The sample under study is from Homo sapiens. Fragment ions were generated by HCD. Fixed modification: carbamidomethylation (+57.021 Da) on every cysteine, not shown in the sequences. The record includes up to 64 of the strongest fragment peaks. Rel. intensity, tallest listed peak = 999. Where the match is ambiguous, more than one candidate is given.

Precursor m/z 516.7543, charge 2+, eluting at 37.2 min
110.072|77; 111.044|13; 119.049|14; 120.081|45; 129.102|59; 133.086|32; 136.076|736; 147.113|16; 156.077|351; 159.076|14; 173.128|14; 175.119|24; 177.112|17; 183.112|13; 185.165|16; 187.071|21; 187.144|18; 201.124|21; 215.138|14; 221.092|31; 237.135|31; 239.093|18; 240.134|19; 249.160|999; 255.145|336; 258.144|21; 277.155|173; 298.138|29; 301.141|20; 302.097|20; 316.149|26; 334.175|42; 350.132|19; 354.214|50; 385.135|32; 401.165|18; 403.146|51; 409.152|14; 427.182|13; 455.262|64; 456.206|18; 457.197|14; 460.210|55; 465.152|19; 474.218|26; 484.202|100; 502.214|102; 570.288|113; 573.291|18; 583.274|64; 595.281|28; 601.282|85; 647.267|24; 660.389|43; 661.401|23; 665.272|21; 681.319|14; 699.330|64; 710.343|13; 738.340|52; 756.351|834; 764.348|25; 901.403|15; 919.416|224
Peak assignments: 156.077 [y1] | 255.145 [y2] | 354.214 [y3] | 455.262 [y4] | 570.288 [y5] | 699.330 [y6] | 756.351 [y7] | 919.416 [y8] | 460.210 [y8 2+] | 277.155 [b2] | 334.175 [b3] | 237.135 [y2-H2O] | 681.319 [y6-H2O] | 738.340 [y7-H2O] | 901.403 [y8-H2O] | 249.160 [a2] | 159.076 [internal-GE-CO] | 173.128 [internal-TV-CO] | 183.112 [internal-TV-H2O] | 187.071 [internal-GE] | 201.124 [internal-TV] | 221.092 [internal-YG] | 298.138 [internal-DTV-H2O] | 302.097 [internal-GED] | 316.149 [internal-DTV] | 350.132 [internal-YGE] | 403.146 [internal-GEDT] | 110.072 [imm(H)] | 136.076 [imm(Y)]
Rank 1: LYGEDTVVH
Match confidence: 99%
Alternatives: none found
Mods: none
Elemental formula: C46H69N11O16
Error: +1.6 ppm
Explained intensity: 81%
Bond coverage: 8 of 8
From protein: Inositol hexakisphosphate kinase 2 (IP6K2, Q9UHH9)
Location: 391-399
Organism: Homo sapiens
Neutral mass: 1031.494 Da